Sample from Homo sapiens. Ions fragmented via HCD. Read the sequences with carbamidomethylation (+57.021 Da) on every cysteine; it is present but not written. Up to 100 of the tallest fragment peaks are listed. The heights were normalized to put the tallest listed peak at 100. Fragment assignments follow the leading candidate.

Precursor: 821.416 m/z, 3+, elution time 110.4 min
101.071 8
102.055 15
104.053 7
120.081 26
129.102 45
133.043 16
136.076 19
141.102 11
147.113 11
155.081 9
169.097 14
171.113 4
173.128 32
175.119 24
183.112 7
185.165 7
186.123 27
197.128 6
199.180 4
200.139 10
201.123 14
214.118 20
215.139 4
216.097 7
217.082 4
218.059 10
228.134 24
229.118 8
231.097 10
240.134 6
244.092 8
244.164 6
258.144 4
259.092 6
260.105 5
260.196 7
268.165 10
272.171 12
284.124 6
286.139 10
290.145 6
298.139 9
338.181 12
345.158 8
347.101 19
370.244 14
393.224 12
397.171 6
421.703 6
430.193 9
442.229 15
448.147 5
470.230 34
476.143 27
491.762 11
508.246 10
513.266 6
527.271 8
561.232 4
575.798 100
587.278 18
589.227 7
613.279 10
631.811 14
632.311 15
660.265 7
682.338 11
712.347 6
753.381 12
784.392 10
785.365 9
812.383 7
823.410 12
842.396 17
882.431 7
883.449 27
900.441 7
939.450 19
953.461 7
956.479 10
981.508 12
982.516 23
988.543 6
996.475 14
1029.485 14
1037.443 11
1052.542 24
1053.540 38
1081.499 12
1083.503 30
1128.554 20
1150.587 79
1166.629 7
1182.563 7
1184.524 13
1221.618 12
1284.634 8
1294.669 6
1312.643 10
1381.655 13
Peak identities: 102.055 (immonium E), 120.081 (immonium F), 133.043 (immonium C(cam)), 136.076 (immonium Y), 175.119 (y1), 268.165 (internal VPA), 284.124 (internal PAD), 370.244 (b4), 393.224 (y3), 442.229 (b9²⁺), 470.230 (y8-NH3²⁺), 491.762 (b10²⁺), 508.246 (y4), 527.271 (y9²⁺), 575.798 (y10²⁺), 613.279 (internal PADTEV), 784.392 (y6), 883.449 (b9), 939.450 (y8-NH3), 956.479 (y8), 982.516 (b10), 1053.540 (y9), 1150.587 (y10), 1221.618 (y11), 1312.643 (b13), 1381.655 (y12)
Peptide call: AAKVPADTEVVCAPPTAYIDFAR 0.98
PTMs: only the fixed ones | Backbone bonds with an ion: 12 of 22 | Precursor neutral mass: 2461.226 Da